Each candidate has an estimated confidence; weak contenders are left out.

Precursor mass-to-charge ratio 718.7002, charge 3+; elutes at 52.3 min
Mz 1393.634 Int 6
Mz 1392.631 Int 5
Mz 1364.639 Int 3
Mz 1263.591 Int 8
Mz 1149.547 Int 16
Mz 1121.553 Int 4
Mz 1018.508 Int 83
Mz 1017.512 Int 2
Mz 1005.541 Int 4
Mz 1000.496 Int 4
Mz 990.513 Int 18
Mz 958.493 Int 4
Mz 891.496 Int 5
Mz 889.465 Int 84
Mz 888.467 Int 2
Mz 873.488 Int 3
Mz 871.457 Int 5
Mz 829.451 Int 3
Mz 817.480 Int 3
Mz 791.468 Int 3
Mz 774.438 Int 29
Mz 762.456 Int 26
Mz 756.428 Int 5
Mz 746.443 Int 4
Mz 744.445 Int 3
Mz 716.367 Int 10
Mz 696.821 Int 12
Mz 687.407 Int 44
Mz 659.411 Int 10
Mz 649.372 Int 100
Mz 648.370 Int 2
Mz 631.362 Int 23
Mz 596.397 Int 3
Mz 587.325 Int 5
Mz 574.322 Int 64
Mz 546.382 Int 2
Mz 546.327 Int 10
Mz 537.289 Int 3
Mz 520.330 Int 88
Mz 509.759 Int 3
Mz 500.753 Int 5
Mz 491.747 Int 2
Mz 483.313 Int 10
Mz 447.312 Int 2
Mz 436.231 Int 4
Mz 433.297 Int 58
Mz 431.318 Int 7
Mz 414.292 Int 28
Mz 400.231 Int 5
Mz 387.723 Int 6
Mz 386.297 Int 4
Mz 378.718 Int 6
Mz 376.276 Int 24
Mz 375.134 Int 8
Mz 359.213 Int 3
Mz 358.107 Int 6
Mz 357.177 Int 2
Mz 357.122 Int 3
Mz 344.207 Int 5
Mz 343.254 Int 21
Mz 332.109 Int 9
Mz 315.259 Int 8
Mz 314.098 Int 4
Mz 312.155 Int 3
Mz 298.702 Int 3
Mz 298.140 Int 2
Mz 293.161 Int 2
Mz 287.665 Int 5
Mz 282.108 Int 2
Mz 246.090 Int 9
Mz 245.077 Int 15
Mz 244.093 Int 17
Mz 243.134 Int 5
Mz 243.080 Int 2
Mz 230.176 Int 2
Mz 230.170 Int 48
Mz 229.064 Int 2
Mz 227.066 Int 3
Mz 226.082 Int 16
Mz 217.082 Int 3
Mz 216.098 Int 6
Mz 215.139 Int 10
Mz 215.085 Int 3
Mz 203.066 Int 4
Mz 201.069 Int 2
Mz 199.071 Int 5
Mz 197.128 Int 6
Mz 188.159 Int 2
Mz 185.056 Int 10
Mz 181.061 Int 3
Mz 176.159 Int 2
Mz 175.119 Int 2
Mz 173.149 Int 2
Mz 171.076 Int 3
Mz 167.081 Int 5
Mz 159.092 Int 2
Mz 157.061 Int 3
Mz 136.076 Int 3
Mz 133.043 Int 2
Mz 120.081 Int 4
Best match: (+229.16)-LAC(+57.02)LSDEMNEIESGK(+229.16) - 0.99
Molecular formula: C84[13C]8H154N20[15N]2O32S2
Calculated monoisotopic mass: 2153.0750 Da
Precursor mass error: +1.7 ppm
Intensity explained: 84%
Bond coverage: 14 of 14
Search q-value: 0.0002
Protein: DIS3 homolog, exosome endoribonuclease and 3'-5' exoribonuclease (Dis3, F7EPZ4)
Residues: 279-293
Species: Rattus norvegicus
Fragment assignments:
| m/z | ion |
|---|---|
| 133.043 | C(cam) immonium |
| 185.056 | int. SD-H2O |
| 199.071 | int. ES-H2O |
| 203.066 | int. SD |
| 215.139 | int. EI-CO |
| 216.098 | int. NE-CO |
| 217.082 | int. ES |
| 226.082 | int. NE-H2O |
| 227.066 | int. DE-H2O |
| 230.170 | whole tag |
| 243.134 | int. EI |
| 244.093 | int. NE |
| 245.077 | int. DE |
| 246.090 | int. MN |
| 314.098 | int. SDE-H2O |
| 315.259 | a_1 |
| 332.109 | int. SDE |
| 343.254 | b_1 |
| 357.122 | int. EMN-H2O |
| 357.177 | int. NEI |
| 375.134 | int. EMN |
| 376.276 | y_1 |
| 386.297 | a_2 |
| 414.292 | b_2 |
| 433.297 | y_2 |
| 520.330 | y_3 |
| 546.327 | a_3 |
| 574.322 | b_3 |
| 631.362 | y_4-H2O |
| 649.372 | y_4 |
| 659.411 | a_4 |
| 687.407 | b_4 |
| 744.445 | y_5-H2O |
| 746.443 | a_5 |
| 756.428 | b_5-H2O |
| 762.456 | y_5 |
| 774.438 | b_5 |
| 871.457 | b_6-H2O |
| 873.488 | y_6-H2O |
| 889.465 | b_6 |
| 891.496 | y_6 |
| 990.513 | a_7 |
| 1000.496 | b_7-H2O |
| 1005.541 | y_7 |
| 1018.508 | b_7 |
| 1121.553 | a_8 |
| 1149.547 | b_8 |
| 1263.591 | b_9 |
| 1364.639 | a_10 |
| 1392.631 | b_10 |
| 1393.634 | b_10 isotope |

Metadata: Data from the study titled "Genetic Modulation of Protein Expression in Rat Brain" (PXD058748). In terms of species, the sample is from Rattus norvegicus. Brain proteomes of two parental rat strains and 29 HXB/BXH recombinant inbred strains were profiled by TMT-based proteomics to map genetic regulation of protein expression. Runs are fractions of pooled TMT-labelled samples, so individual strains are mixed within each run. Proteins were subjected to digestion with trypsin. Instrument and fragmentation method: Orbitrap Fusion, HCD.